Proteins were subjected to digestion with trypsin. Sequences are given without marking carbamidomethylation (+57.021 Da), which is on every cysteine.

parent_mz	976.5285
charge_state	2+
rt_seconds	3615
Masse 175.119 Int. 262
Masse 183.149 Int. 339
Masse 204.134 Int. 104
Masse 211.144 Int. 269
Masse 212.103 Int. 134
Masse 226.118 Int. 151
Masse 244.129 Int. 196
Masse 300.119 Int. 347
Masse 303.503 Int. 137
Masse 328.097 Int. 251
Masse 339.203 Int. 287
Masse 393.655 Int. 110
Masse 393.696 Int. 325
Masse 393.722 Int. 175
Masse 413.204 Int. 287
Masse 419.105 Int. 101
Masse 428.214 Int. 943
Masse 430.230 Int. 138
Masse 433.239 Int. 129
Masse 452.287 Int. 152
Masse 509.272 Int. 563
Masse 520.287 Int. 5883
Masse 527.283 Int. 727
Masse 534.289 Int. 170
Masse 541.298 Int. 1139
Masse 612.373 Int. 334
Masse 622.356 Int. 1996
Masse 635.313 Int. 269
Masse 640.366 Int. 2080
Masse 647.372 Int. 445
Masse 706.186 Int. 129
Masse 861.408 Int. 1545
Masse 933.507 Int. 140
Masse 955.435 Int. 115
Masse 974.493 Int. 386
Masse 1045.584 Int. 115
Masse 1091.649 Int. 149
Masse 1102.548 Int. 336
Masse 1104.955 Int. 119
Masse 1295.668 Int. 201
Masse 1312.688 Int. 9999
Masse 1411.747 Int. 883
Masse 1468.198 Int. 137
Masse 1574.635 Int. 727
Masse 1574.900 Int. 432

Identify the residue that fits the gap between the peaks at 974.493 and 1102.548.
For a gap of 128.055, the match is glutamine (Q), with residue mass 128.059.

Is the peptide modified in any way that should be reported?
No reportable modification.

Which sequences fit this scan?
LPSDKVPIQLPEDPFTR - 0.99

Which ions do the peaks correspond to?
175.119: y1, 520.287: y4, 635.313: y5, 861.408: y7, 974.493: y8, 1102.548: y9, 1312.688: y11, 1411.747: y12, 211.144: b2, 413.204: b4, 541.298: b5, 640.366: b6, 1091.649: b10, 1295.668: y11-NH3, 622.356: b6-H2O, 183.149: a2, 612.373: a6, 244.129: int(DK), 300.119: int(PSD), 339.203: int(PIQ), 428.214: int(PSDK), 430.230: int(SDKV), 452.287: int(PIQL), 527.283: int(PSDKV)